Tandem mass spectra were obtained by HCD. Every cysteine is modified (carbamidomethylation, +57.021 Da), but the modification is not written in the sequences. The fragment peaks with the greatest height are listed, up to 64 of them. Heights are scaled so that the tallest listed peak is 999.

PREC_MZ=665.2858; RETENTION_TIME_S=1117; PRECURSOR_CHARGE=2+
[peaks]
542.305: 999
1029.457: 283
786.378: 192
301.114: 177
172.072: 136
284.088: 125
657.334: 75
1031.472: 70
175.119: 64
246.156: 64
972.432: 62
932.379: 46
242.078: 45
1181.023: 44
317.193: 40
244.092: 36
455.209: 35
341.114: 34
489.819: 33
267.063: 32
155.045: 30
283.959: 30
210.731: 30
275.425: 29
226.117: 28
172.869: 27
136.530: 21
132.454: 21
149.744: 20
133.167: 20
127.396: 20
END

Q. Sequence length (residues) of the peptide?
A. It has 13 residues.

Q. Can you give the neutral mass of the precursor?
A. Result 1328.557 Da; calc: (m/z − 1.00728) × 2.

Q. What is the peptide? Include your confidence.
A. NGEGGEEDPQAAR [0.99]

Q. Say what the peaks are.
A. [(175.119, "y1"), (246.156, "y2"), (317.193, "y3"), (542.305, "y5"), (657.334, "y6"), (786.378, "y7"), (972.432, "y9"), (1029.457, "y10"), (172.072, "b2"), (301.114, "b3"), (155.045, "b2-NH3"), (284.088, "b3-NH3"), (226.117, "internal-PQ"), (244.092, "internal-GEG")]

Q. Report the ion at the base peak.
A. The ion y5 accounts for m/z 542.305: the last 5 residues (PQAAR), charge 1+.